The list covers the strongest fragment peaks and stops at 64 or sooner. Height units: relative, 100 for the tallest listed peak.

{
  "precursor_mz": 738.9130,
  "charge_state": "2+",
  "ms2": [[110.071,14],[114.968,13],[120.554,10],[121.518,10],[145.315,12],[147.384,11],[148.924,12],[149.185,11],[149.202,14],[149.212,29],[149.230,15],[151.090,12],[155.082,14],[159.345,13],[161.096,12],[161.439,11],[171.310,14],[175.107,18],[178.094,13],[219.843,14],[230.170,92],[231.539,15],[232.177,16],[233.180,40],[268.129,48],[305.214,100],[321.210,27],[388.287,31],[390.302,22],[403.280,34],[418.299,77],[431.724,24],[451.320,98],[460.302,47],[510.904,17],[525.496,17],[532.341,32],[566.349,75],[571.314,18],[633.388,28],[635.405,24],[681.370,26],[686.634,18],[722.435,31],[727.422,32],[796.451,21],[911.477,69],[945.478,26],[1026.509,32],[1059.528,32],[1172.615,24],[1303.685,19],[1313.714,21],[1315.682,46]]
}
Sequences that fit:
* (+304.21)-LNTYN(+0.98)DK(+304.21)	almost certain
Modified residues: a TMTpro tag on the N-terminus, deamidation on N5 and a TMTpro tag on K7
Theoretical neutral mass: 1475.8117 Da
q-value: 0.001
Observed mass: 1475.811 Da
Residues the ladder does not order: none
Matched peaks:
ion	m/z
cleaved tag	305.214
a1	390.302
b1	418.299
y1	451.320
b2	532.341
y2	566.349
b3	633.388
y3	681.370
b4	796.451
b5	911.477
y5	945.478
b6	1026.509
y6	1059.528

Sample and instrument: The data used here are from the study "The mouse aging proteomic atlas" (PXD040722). Biological source: Mus musculus. Sample details: strain: C57BL/6J; genotype: wild type; mixed in run: ages 6, 15, 24 and 30 months. The protease used was trypsin. Instrument of acquisition: Orbitrap Fusion Lumos.